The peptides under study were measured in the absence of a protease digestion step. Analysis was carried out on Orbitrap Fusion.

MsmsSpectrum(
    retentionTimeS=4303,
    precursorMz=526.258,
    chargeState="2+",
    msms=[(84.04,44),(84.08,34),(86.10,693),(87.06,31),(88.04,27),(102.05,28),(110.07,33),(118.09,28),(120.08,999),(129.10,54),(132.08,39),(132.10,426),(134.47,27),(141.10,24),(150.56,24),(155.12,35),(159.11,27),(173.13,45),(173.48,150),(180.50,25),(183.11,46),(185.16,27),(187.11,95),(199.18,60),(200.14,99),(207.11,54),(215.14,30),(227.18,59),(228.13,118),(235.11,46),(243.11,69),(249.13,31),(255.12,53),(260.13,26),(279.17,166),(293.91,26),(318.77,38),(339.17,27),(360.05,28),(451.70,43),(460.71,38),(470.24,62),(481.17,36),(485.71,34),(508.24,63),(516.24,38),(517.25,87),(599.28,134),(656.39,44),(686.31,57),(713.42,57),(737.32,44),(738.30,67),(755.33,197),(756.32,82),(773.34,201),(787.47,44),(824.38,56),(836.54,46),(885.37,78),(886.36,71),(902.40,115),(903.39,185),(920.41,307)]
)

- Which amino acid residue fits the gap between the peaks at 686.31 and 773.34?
  It works out to 87.03, which fits serine (S) (residue mass 87.03).

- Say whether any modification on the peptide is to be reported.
  No.

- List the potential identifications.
  NLNQESSFL [0.98]

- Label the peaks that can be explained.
  84.04 Imm-E-H2O
86.10 Imm-L/I
87.06 a1
102.05 Imm-E
120.08 Imm-F
132.10 y1
200.14 a2
207.11 int SF-CO
228.13 b2
235.11 int SF
243.11 int NQ
279.17 y2
470.24 b4
517.25 prec-H2O++
599.28 b5
686.31 b6
755.33 b7-H2O
756.32 b7-NH3
773.34 b7
824.38 y7
902.40 b8-H2O
903.39 b8-NH3
920.41 b8